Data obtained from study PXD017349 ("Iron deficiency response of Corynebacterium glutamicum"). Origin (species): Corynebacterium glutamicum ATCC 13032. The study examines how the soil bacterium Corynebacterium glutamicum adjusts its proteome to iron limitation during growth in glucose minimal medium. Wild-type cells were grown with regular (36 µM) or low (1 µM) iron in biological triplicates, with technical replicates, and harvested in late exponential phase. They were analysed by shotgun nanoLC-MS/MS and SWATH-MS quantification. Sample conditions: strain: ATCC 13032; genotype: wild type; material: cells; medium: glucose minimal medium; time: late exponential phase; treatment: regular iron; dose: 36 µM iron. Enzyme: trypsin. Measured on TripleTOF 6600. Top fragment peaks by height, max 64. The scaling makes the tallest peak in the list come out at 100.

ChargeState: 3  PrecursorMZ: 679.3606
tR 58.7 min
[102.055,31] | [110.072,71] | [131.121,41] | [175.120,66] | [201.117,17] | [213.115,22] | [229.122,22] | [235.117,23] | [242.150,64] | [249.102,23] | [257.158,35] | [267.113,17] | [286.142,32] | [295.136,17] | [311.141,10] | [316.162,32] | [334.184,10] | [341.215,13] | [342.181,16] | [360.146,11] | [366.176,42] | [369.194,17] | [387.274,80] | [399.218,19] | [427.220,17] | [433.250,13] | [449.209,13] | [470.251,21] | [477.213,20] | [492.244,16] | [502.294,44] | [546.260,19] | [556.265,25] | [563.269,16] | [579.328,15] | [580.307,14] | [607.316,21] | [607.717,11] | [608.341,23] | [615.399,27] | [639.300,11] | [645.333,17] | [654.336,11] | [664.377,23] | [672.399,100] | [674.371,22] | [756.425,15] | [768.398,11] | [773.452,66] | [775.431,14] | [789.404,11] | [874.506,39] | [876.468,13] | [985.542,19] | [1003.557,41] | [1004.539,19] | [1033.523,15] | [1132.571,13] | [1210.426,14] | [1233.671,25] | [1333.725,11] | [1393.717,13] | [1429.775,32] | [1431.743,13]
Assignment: LQVEHPVTEETTGIDLVR [almost certain]
Modified residues: none; Chemical formula: C88H146N24O31; Calculated monoisotopic mass: 2035.0586 Da; Precursor mass error: +0.7 ppm; Matched intensity: 57%; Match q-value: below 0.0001; Species: Corynebacterium glutamicum; Neutral mass: 2035.060 Da; Order not shown by the fragments: L1-Q2, E4-H5, P6-T8, G13-I14, L16-V17
Peak assignments:
- 102.055: immonium E
- 110.072: immonium H
- 175.120: y1
- 235.117: HP internal
- 242.150: b2
- 257.158: y2-NH3
- 286.142: GID internal
- 341.215: b3
- 366.176: VEH internal
- 387.274: y3
- 427.220: PVTE internal
- 502.294: y4
- 556.265: PVTEE internal
- 579.328: a5
- 607.316: b5
- 672.399: y6
- 756.425: y7-NH3
- 773.452: y7
- 874.506: y8
- 985.542: y9-H2O
- 1003.557: y9
- 1033.523: b9
- 1132.571: y10
- 1429.775: y13